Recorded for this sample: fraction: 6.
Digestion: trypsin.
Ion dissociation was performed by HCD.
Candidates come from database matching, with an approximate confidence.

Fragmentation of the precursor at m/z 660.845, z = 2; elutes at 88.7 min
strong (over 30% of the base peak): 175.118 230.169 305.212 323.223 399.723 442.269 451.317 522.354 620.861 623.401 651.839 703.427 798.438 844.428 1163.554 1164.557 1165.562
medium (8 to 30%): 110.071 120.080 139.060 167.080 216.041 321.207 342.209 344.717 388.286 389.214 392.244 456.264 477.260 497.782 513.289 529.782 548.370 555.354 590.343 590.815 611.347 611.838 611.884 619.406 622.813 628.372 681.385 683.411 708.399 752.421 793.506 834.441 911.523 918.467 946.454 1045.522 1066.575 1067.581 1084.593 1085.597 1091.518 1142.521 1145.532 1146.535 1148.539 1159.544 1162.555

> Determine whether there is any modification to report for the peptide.
Yes, as follows: a TMTpro tag on the N-terminus and phosphorylation on Y5.

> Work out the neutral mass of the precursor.
M = (m/z − 1.00728) × 2 = 1319.675 Da.

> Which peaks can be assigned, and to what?
175.118 y1
844.428 y6
477.260 b2
590.343 b3
703.427 b4
946.454 b5
1045.522 b6
651.839 parent-H2O++
216.041 immonium Y(ph)
305.212 whole tag

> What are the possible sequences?
- [+304.2071]-GDIIY[+79.9663]VTR [99%]

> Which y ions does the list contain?
y1 and y6.

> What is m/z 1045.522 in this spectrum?
The signal at m/z 1045.522 is annotated b6: the first 6 residues (GDIIYV), charge 1+.

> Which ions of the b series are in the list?
b2, b3, b4, b5 and b6.